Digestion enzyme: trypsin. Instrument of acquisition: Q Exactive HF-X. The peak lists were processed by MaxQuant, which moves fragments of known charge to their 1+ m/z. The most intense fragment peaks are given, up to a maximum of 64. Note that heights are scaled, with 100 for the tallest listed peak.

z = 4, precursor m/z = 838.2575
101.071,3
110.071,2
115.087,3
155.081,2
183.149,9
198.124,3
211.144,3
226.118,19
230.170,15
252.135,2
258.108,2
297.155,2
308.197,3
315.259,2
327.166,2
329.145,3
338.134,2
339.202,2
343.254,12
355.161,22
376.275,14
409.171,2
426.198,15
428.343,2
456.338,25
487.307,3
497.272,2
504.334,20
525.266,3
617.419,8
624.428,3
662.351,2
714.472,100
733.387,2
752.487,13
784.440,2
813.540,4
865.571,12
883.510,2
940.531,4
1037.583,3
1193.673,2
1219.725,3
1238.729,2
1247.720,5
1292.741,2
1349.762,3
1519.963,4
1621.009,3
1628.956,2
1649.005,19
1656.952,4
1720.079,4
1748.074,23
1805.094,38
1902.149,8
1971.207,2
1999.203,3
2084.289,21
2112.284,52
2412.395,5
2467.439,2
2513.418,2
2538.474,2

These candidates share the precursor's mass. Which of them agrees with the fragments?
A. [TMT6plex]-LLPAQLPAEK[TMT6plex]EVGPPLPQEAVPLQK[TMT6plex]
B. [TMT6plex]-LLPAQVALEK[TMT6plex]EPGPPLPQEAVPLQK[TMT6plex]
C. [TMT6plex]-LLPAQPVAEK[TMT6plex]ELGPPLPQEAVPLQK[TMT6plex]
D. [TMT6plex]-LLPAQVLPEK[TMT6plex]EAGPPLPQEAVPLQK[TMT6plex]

It is A, [TMT6plex]-LLPAQLPAEK[TMT6plex]EVGPPLPQEAVPLQK[TMT6plex]. Count of matched b and y ions: 18 for A, 15 for B, 15 for C and 16 for D.

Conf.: 0.99
Assignments: 714.472 -> y4 | 2112.284 -> b16 | 1805.094 -> b13 | 456.338 -> b2 | 1748.074 -> b12 | 355.161 -> PQE internal | 2084.289 -> a16 | 504.334 -> y2 | 226.118 -> PQ internal | 1649.005 -> b11 | 230.170 -> cleaved tag | 426.198 -> PQEA internal | 376.275 -> y1 | 752.487 -> b5 | 343.254 -> b1 | 865.571 -> b6 | 183.149 -> LP-CO internal | 617.419 -> y3 | 1902.149 -> b14 | 1720.079 -> a12 | 813.540 -> y5 | 1519.963 -> b10 | 1621.009 -> a11 | 211.144 -> LP internal | 308.197 -> PPL internal | 487.307 -> y2-NH3 | 198.124 -> PQ-CO internal | 624.428 -> b4 | 1999.203 -> b15 | 525.266 -> PQEAV internal | 329.145 -> QEA internal | 101.071 -> immonium Q | 883.510 -> PAEK[TMT6plex]EV internal | 662.351 -> PPLPQE internal | 252.135 -> GPP internal | 315.259 -> a1 | 2467.439 -> y19-H2O | 258.108 -> QE internal | 297.155 -> PAQ internal | 155.081 -> GP internal | 1971.207 -> a15 | 784.440 -> PAEK[TMT6plex]E internal | 339.202 -> QLP internal | 428.343 -> a2 | 1238.729 -> y9